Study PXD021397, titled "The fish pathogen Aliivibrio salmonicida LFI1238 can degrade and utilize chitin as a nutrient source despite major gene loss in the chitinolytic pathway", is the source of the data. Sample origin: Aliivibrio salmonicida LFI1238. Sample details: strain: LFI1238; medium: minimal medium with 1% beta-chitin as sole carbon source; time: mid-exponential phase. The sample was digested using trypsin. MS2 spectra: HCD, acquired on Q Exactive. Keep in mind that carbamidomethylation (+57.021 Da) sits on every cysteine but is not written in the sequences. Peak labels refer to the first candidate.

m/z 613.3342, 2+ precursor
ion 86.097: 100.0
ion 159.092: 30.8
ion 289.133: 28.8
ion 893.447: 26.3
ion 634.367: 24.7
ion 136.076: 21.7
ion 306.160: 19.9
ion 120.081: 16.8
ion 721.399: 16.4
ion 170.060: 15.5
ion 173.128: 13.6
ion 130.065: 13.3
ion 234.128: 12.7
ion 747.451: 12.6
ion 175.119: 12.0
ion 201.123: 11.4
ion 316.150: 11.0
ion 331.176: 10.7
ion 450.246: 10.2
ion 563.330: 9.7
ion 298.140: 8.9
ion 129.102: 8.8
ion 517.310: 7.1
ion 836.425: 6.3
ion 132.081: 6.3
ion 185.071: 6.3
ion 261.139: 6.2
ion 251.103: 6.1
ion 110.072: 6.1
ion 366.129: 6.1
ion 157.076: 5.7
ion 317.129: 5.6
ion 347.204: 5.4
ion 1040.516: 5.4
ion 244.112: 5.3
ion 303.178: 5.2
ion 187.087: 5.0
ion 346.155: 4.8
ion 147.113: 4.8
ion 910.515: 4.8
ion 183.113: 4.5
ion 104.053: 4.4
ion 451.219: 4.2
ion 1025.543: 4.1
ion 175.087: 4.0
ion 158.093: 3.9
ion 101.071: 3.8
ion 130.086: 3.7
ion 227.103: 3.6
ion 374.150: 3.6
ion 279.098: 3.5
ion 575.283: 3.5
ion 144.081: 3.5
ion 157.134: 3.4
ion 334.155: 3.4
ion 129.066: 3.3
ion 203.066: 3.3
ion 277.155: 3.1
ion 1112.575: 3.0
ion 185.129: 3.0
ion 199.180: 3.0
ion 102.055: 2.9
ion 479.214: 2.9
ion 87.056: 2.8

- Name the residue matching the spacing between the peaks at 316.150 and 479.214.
  With a residue mass of 163.063, tyrosine (Y) matches the gap of 163.064.

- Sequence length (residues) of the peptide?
  Peptide length = 11 residues.

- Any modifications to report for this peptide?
  Modifications to report: none.

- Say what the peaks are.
    175.119 y1
  303.178 y3
  450.246 y4
  563.330 y5
  634.367 y6
  747.451 y7
  910.515 y8
  1025.543 y9
  1112.575 y10
  201.123 b2
  316.150 b3
  479.214 b4
  158.093 y1-NH3
  183.113 b2-H2O
  298.140 b3-H2O
  173.128 a2
  451.219 a4
  101.071 int(GA-CO)
  129.066 int(GA)
  157.134 int(LA-CO)
  185.129 int(LA)
  203.066 int(SD)
  251.103 int(DY-CO)
  277.155 int(YL)
  279.098 int(DY)
  366.129 int(SDY)
  86.097 imm(L/I)
  120.081 imm(F)
  136.076 imm(Y)

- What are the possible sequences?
  LSDYLAIFGAR
Match confidence: secure

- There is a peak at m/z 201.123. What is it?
  m/z 201.123 = b2; the first 2 residues (LS), charge 1+.

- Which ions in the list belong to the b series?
  b2, b3 and b4.